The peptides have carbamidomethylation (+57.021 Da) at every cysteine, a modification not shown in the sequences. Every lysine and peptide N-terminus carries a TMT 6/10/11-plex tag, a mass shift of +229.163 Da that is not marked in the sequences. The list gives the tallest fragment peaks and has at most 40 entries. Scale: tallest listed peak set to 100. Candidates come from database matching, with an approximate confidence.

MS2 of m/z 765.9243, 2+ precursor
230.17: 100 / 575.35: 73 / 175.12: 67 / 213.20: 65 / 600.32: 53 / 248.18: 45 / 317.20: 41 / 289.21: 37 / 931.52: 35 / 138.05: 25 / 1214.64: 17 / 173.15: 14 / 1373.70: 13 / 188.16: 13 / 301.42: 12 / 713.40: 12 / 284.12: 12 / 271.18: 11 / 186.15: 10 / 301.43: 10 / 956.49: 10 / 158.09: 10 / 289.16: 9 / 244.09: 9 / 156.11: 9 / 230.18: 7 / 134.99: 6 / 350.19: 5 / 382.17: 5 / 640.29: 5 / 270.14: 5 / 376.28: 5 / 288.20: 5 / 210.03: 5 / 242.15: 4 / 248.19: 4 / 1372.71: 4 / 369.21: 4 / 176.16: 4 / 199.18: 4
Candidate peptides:
- SPADIQDSSIIR - 99%
PTMs: only the fixed ones; Calculated mass: 1529.8252 Da; Precursor mass error: +5.8 ppm; Bonds covered: 6 of 11; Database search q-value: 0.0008; From protein: Rho-related BTB domain-containing protein 3 (Rhobtb3, Q9CTN4); Protein's organism: Mus musculus
Peak assignments: 175.12 y1, 288.20 y2, 575.35 y5, 931.52 y8, 1214.64 y11, 317.20 b1, 600.32 b4, 713.40 b5, 956.49 b7, 158.09 y1-17, 271.18 y2-17, 289.21 a1, 242.15 internal-IQ, 244.09 internal-QD, 284.12 internal-PAD, 640.29 internal-PADIQD, 230.17 tag ion

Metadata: organism=Mus musculus. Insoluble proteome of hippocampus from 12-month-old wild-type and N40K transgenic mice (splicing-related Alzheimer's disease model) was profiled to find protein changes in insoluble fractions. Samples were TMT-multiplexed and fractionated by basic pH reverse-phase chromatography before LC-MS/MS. Recorded for this sample: run type: fraction series; material: hippocampus; time: 12 months of age; extract: RIPA-insoluble fraction (8 M urea, 2% SDS); tmt mix: wild type and N40K transgenic; fraction: 32. Digest: trypsin. How were the spectra acquired? On Q Exactive HF, using HCD.